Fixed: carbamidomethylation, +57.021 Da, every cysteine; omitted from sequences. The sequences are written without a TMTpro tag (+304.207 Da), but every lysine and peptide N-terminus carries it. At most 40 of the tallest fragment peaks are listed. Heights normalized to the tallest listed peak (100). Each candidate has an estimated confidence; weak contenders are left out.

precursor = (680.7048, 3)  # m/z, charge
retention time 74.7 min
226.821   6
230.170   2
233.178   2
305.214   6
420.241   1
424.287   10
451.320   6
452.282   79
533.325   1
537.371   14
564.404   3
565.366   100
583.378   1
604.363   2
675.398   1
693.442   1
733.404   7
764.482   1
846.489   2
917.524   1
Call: DIAELADDEAEIK (probable)
Modified residues: only the fixed ones
Chemical formula: C76[13C]14H148N16[15N]4O32
Calculated mass: 2039.0920 Da
Share of listed intensity explained: 13%
Backbone bonds with an ion: 10 of 12
Protein's organism: Bdellovibrio bacteriovorus
Residues whose order the peaks leave open: D7-E9
Assigned peaks:
226.821   6 (n/a)
230.170   2 (n/a)
233.178   2 (n/a)
305.214   6 (whole tag)
420.241   1 (b1+)
424.287   10 (n/a)
451.320   6 (y1+)
452.282   79 (n/a)
533.325   1 (b2+)
537.371   14 (n/a)
564.404   3 (y2+)
565.366   100 (n/a)
583.378   1 (n/a)
604.363   2 (b3+)
675.398   1 (n/a)
693.442   1 (y3+)
733.404   7 (b4+)
764.482   1 (y4+)
846.489   2 (b5+)
917.524   1 (b6+)

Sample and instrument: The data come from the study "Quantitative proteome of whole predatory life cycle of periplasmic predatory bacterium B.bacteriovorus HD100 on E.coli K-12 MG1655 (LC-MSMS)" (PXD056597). The biological material was derived from Bdellovibrio bacteriovorus HD100. The sample: strain: HD100 and K-12 MG1655; material: cell pellet; genotype: wild type; medium: Ca/HEPES buffer. Protease used: trypsin. Instrument used: Orbitrap Fusion Lumos.